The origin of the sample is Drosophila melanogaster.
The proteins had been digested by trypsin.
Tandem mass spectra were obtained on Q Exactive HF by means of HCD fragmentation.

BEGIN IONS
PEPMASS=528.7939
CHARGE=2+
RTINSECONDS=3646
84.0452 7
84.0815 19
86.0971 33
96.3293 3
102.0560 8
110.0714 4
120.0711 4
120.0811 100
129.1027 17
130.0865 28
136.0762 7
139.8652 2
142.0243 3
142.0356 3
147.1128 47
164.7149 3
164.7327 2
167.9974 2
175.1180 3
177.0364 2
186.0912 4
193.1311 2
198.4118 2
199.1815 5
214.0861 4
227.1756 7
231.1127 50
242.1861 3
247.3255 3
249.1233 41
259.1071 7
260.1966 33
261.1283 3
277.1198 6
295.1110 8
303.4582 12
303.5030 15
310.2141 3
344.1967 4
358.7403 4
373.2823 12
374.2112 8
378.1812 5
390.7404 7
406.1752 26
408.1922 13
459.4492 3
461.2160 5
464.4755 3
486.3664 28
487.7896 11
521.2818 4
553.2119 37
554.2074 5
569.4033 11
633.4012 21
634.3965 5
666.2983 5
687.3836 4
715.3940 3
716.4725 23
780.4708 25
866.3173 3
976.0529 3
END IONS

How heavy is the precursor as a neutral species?
Using (m/z − 1.00728) × 2, the mass is 1055.573 Da.

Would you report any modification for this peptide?
Modified: yes (oxidation on M4).

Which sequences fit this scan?
1. EFFM[+15.9949]LLLK | confident

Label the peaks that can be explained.
147.1128 = y1, 260.1966 = y2, 373.2823 = y3, 486.3664 = y4, 633.4012 = y5, 780.4708 = y6, 390.7404 = y6^2, 277.1198 = b2, 129.1027 = y1-H2O, 130.0865 = y1-NH3, 242.1861 = y2-H2O, 569.4033 = y5-CH4SO, 716.4725 = y6-CH4SO, 358.7403 = y6-CH4SO^2, 259.1071 = b2-H2O, 406.1752 = b3-H2O, 553.2119 = b4-H2O, 666.2983 = b5-H2O, 102.0560 = a1, 249.1233 = a2, 199.1815 = int LL-CO, 227.1756 = int LL, 261.1283 = int M[+15.9949]L, 295.1110 = int FM[+15.9949], 374.2112 = int M[+15.9949]LL, 521.2818 = int FM[+15.9949]LL, 84.0452 = E-H2O immonium, 84.0815 = K-NH3 immonium, 86.0971 = L/I immonium, 120.0811 = F immonium